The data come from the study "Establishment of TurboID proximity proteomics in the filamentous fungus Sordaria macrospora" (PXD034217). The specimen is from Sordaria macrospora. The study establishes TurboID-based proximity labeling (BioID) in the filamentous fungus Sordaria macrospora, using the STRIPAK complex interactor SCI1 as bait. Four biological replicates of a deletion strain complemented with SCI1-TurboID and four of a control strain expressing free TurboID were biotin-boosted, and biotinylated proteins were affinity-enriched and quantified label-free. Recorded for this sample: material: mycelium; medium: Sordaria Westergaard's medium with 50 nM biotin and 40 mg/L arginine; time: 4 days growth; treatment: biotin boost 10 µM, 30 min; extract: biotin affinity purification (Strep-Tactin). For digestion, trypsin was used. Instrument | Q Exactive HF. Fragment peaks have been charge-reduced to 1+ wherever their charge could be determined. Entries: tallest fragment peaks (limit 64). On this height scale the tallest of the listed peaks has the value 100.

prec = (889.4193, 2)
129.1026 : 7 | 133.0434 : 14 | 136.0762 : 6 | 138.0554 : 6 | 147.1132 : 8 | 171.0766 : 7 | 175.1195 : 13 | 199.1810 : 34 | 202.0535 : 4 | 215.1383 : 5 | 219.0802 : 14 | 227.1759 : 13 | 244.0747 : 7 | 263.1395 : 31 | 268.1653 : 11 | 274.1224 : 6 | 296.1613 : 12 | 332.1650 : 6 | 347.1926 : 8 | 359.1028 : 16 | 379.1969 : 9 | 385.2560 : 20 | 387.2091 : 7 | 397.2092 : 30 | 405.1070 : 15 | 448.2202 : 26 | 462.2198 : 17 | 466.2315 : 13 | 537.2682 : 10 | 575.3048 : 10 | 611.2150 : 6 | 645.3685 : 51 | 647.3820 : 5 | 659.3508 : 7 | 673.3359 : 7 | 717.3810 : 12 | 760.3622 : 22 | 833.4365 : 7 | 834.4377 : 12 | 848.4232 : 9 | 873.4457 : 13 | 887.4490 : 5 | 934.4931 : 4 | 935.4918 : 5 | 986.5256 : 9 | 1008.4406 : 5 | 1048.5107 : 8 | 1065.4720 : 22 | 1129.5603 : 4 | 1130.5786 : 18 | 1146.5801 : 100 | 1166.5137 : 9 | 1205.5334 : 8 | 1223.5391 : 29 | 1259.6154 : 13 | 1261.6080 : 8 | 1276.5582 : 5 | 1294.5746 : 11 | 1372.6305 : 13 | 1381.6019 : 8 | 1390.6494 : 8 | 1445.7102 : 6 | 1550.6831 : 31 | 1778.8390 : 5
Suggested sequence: [Gln->pyro-Glu]-QAITSAGTGC[Carbamidomethyl]MAALDAEK 90%
PTMs: cyclisation to pyroglutamate on the N-terminus and carbamidomethylation on C10; Elemental formula: C72H120N20O28S2; Error: +12.3 ppm; Bonds covered: 13 of 17; Protein: Thioredoxin reductase (SMACR_01623, A0A8S9A557)
Interpreted peaks: {"129.1026": "y1-18", "133.0434": "imm C(cam)", "147.1132": "y1", "268.1653": "a3", "274.1224": "internal-MAA", "296.1613": "b3", "347.1926": "y3", "379.1969": "b4-18", "387.2091": "internal-MAAL", "397.2092": "b4", "462.2198": "y4", "466.2315": "b5-18", "537.2682": "b6-18", "575.3048": "y5", "717.3810": "y7", "848.4232": "y8", "1008.4406": "y9", "1065.4720": "y10", "1166.5137": "y11", "1205.5334": "y12-18", "1223.5391": "y12", "1276.5582": "y13-18", "1294.5746": "y13", "1381.6019": "y14"}